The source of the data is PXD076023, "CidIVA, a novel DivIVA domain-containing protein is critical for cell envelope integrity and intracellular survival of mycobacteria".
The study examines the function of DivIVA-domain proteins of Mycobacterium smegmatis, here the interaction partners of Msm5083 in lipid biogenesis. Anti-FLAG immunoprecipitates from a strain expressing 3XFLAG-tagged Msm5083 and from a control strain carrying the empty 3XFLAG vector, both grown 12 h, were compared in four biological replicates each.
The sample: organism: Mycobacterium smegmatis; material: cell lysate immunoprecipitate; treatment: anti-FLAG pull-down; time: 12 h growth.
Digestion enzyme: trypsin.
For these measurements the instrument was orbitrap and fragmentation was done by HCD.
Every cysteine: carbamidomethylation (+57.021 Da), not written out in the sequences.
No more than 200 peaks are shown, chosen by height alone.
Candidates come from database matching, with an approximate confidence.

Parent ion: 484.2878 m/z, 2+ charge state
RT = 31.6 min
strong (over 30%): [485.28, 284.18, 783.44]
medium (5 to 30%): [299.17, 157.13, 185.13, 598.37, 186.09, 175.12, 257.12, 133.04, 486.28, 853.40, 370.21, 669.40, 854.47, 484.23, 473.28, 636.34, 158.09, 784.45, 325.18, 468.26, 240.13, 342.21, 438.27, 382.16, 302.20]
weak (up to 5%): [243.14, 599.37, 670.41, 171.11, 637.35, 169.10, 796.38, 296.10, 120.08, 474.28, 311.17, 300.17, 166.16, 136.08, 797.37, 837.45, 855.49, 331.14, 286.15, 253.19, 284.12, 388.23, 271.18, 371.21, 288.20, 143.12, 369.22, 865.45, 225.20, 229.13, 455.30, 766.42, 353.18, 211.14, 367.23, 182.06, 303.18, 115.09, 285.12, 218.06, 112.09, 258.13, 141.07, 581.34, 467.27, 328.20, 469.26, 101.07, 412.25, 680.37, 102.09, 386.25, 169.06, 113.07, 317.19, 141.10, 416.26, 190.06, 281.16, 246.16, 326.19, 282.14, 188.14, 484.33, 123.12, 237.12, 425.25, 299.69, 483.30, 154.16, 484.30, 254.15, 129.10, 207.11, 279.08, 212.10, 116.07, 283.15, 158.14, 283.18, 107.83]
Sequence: IANALPAAAR - 0.99
PTMs: none; Formula: C42H74N14O12; Monoisotopic mass: 966.5611 Da; Intensity explained: 48%; Backbone bonds with an ion: 9 of 9; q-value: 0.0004
Identified fragments:
- 112.09: imm R-NH3
- 141.10: internal-PA-CO
- 157.13: a(2)
- 158.09: y(1)-NH3
- 158.14: a(2) 13C
- 169.10: internal-PA
- 175.12: y(1)
- 185.13: b(2)
- 186.09: internal-AN
- 211.14: internal-LP
- 229.13: y(2)-NH3
- 240.13: internal-PAA
- 243.14: y(5)^2+
- 246.16: y(2)
- 257.12: internal-ANA
- 258.13: internal-ANA 13C
- 271.18: a(3)
- 281.16: b(3)-H2O
- 282.14: b(3)-NH3
- 299.17: b(3)
- 299.69: y(6)^2+
- 300.17: b(3) 13C
- 311.17: internal-PAAA
- 317.19: y(3)
- 342.21: a(4)
- 353.18: b(4)-NH3
- 370.21: b(4)
- 371.21: b(4) 13C
- 388.23: y(4)
- 468.26: y(5)-NH3
- 469.26: y(5)-NH3 13C
- 581.34: y(6)-NH3
- 598.37: y(6)
- 599.37: y(6) 13C
- 669.40: y(7)
- 670.41: y(7) 13C
- 766.42: y(8)-NH3
- 783.44: y(8)
- 784.45: y(8) 13C
- 837.45: y(9)-NH3
- 854.47: y(9)
Looks chimeric with: LGCYGIQR/2 at m/z 483.75, with b(2) 171.11, y(2) 303.18, b(3) 331.14, y(3) 416.26, y(4) 473.28, y(5) 636.34, y(6) 796.38, y(7) 853.40